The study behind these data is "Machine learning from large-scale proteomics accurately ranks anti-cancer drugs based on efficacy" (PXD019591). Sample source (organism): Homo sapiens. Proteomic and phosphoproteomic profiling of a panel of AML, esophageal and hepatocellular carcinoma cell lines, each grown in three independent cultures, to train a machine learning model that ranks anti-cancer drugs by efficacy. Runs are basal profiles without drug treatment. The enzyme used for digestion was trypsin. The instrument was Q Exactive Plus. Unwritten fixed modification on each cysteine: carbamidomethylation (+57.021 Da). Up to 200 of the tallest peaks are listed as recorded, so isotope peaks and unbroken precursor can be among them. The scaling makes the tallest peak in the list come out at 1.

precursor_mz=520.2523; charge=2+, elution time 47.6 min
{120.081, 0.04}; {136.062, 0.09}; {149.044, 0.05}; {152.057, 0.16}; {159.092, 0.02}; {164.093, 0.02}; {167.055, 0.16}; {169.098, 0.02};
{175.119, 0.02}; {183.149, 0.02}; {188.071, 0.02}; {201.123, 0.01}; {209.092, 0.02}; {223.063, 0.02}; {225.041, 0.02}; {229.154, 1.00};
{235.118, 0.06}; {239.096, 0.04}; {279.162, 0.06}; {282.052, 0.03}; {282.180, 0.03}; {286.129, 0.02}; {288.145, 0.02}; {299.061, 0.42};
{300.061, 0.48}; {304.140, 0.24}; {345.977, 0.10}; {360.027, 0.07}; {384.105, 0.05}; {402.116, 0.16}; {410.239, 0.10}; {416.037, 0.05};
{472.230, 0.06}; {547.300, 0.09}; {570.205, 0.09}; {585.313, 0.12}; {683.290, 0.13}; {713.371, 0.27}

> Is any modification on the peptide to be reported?
Yes, the following: phosphorylation on S1.

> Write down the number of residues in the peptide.
The peptide has 9 residues.

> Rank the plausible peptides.
S[Phospho]PHPAIQPL
Estimated probability: 99%

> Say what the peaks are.
229.154	y2+
402.116	b3+
570.205	b5+
683.290	b6+
304.140	b3-H3PO4+
384.105	b3-H2O+
472.230	b5-H3PO4+
585.313	b6-H3PO4+
713.371	b7-H3PO4+
169.098	PA internal
235.118	PH internal
282.180	PAI internal
410.239	PAIQ internal

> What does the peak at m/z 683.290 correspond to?
m/z 683.290 is identified as b6+, representing the first 6 residues (SPHPAI), charge 1+.

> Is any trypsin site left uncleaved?
None present.